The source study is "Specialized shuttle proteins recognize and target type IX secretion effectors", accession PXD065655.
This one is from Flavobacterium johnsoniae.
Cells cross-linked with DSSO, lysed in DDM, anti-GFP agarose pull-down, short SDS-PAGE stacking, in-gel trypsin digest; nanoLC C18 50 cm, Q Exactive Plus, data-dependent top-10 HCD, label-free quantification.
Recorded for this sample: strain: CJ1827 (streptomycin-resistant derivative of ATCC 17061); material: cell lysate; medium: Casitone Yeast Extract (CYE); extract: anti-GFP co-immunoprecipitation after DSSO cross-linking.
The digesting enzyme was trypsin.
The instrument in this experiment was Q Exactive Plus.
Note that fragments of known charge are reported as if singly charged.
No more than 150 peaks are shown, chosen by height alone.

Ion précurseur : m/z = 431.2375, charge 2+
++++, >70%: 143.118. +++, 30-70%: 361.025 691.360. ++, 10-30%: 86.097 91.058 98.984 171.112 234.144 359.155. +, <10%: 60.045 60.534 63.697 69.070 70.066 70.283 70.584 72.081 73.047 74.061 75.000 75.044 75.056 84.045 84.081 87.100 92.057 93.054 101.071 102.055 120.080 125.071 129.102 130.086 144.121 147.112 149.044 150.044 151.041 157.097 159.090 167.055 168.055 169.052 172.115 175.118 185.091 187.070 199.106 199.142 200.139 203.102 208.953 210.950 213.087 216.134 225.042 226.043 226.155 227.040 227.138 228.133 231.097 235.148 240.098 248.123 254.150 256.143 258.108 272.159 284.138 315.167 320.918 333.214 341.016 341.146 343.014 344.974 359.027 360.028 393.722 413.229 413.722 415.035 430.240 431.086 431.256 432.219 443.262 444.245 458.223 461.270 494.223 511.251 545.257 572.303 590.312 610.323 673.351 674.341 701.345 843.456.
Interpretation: GITEQVSK - high
Mods: none
Formula: C36H64N10O14
Precursor error: +0.1 ppm
Backbone bonds with an ion: 6 of 7
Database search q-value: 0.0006
Protein match: DUF4197 domain-containing protein (SAMN05444388_10568, A0A1M5NN67)
Taxon: Flavobacterium johnsoniae
Measured neutral mass: 860.460 Da
Peak annotations: imm S at 60.045; imm V at 72.081; imm T at 74.061; imm E-H2O at 84.045; imm K-NH3 at 84.081; imm L/I at 86.097; imm L/I iso1 at 87.100; imm Q at 101.071; imm E at 102.055; y1-H2O+ at 129.102; y1-NH3+ at 130.086; a2+ at 143.118; a2+ iso1 at 144.121; y1+ at 147.112; b2+ at 171.112; b2+ iso1 at 172.115; int. QV-CO at 200.139; int. TE-CO at 203.102; int. TE-H2O at 213.087; y2-H2O+ at 216.134; int. QV at 228.133; int. TE at 231.097; y2+ at 234.144; y2+ iso1 at 235.148; int. EQ-H2O at 240.098; b3-H2O+ at 254.150; int. EQ at 258.108; b3+ at 272.159; int. QVS at 315.167; y3+ at 333.214; int. TEQ-H2O at 341.146; int. TEQ at 359.155; y7-H2O++ at 393.722; y4-H2O+ at 443.262; y4-NH3+ at 444.245; int. TEQV at 458.223; y4+ at 461.270; b5-H2O+ at 511.251; y5-H2O+ at 572.303; y5+ at 590.312; b6-H2O+ at 610.323; y6-H2O+ at 673.351; y6+ at 691.360